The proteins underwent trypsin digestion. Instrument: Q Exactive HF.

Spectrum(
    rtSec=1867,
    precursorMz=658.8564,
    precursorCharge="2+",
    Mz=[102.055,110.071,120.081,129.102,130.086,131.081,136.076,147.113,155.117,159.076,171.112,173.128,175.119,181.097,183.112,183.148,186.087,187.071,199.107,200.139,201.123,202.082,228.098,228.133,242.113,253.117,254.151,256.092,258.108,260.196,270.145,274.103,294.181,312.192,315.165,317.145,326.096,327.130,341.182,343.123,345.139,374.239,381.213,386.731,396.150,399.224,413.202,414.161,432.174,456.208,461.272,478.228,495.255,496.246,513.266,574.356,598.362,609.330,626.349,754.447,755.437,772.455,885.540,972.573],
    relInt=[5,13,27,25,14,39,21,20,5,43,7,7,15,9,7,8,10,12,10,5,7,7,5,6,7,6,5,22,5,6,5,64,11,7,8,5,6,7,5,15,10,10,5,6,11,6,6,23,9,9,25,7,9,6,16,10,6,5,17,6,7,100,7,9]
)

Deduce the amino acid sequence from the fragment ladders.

The 2+ precursor at m/z 658.8564 corresponds to a neutral mass of 1315.698 Da.

From the C-terminus, the y series, with water plus one proton (19.018) as its origin:
y1 147.113: +128.095 = K
y2 260.196: +113.083 = L/I
y3 374.239: +114.043 = N
y4 461.272: +87.033 = S
y5 574.356: +113.084 = L/I
y7 772.455: +198.099 = a gap, perhaps P + T
y8 885.540: +113.085 = L/I
y9 972.573: +87.033 = S
From: last y ion; to: whole peptide (MH+); difference: 344.13 = a gap (residues unknown)

b series read N-terminus first; origin at a proton (1.007):
b2 159.076: +158.069 = a gap, perhaps A + S, or G + T
b3 274.103: +115.027 = D
b4 345.139: +71.036 = A
b5 432.174: +87.035 = S

From these steps alone: (158.069 Da)DASL(198.099 Da)LSNLK. I and L are not distinguished.

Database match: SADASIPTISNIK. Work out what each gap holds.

SA accounts for the 158.069 gap (calc. 158.069).
PT accounts for the 198.099 gap (calc. 198.100).
Whole peptide: calculated 1315.698 Da, measured 1315.698.

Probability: 0.99
Peak annotations:
* 772.455 = y7
* 274.103 = b3
* 159.076 = b2
* 131.081 = a2
* 461.272 = y4
* 129.102 = y1-H2O
* 414.161 = b5-H2O
* 256.092 = b3-H2O
* 147.113 = y1
* 626.349 = internal PTISNI
* 513.266 = internal PTISN
* 130.086 = y1-NH3
* 187.071 = internal AD
* 294.181 = internal IPT-H2O
* 199.107 = internal PT
* 345.139 = b4
* 374.239 = y3
* 574.356 = y5
* 972.573 = y9
* 181.097 = internal PT-H2O
* 432.174 = b5
* 315.165 = internal ISN
* 327.130 = b4-H2O
* 885.540 = y8
* 312.192 = internal IPT
* 183.112 = internal SI-H2O
* 201.123 = internal SI
* 202.082 = internal SN
* 173.128 = internal SI-CO
* 171.112 = internal PT-CO
* 754.447 = y7-H2O
* 399.224 = internal SIPT
* 228.133 = internal NI
* 260.196 = y2
* 386.731 = y7^2+
* 200.139 = internal NI-CO
* 258.108 = internal ADA
* 317.145 = a4